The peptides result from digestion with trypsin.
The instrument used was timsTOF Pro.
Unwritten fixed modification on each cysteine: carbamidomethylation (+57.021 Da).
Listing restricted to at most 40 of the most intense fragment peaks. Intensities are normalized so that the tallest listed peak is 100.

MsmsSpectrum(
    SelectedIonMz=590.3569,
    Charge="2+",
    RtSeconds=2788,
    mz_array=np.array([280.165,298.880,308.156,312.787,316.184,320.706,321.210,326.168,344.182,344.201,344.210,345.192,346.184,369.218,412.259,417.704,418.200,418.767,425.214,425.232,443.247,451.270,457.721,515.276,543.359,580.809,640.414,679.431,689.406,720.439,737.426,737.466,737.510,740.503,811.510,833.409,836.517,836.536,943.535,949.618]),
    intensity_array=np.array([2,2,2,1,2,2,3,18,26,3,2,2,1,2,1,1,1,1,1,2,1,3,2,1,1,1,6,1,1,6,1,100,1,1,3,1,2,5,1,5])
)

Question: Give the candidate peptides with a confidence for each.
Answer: ETLVPPIAALR (confidence 99%)

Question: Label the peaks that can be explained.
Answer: {"a3": 316.18, "y6 2+": 320.71, "b3-H2O": 326.17, "b3": 344.18, "y8 2+": 418.77, "b4-H2O": 425.23, "b4": 443.25, "y5": 543.36, "y6": 640.41, "y7-NH3": 720.44, "y7": 737.47, "y8": 836.54, "y9": 949.62}

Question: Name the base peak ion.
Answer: You are looking at y7 at m/z 737.466, which corresponds to the last 7 residues (PPIAALR), charge 1+.

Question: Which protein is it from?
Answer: Imidazolonepropionase (hutI, B8H2S2), residues 294 to 304.

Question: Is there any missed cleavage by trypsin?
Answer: It has none.